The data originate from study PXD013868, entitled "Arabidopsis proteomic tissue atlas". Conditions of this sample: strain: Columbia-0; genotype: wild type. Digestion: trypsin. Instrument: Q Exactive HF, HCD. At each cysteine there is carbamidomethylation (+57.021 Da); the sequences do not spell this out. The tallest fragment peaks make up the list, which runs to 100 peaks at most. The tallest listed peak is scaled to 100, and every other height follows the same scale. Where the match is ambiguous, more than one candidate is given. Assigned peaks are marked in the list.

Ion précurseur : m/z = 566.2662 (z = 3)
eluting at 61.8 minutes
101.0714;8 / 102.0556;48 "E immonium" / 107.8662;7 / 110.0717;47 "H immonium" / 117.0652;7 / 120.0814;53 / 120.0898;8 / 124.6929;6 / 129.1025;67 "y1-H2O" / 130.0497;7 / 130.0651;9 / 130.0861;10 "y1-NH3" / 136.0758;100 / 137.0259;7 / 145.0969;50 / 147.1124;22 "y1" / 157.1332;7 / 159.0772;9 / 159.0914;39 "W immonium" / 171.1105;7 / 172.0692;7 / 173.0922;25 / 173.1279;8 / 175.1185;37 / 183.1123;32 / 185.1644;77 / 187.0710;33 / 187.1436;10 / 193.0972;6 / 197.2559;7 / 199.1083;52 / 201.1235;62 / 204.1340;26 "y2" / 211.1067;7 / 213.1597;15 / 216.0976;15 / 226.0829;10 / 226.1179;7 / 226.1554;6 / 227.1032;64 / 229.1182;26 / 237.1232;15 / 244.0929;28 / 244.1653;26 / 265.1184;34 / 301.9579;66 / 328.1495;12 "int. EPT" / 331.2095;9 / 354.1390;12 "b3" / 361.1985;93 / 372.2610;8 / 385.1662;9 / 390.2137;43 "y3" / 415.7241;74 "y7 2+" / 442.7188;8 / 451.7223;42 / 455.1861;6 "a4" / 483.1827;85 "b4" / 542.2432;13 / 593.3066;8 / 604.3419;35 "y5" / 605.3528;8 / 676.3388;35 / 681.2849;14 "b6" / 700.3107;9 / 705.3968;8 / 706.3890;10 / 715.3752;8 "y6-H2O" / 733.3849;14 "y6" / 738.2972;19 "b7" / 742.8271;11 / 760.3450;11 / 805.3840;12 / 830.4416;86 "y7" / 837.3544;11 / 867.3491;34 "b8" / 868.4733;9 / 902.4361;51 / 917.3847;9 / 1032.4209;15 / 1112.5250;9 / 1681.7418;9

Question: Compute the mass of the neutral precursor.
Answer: The m/z less the proton mass (1.00728), all multiplied by 3, is 1695.777 Da.

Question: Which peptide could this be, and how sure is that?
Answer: DTHEPTGEPETLWGK
How sure: 0.99

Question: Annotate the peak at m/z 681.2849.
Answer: The signal at m/z 681.2849 is annotated b6: the first 6 residues (DTHEPT), charge 1+.

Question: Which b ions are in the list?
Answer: b3, b4, b6, b7 and b8.

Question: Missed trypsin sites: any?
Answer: No, none.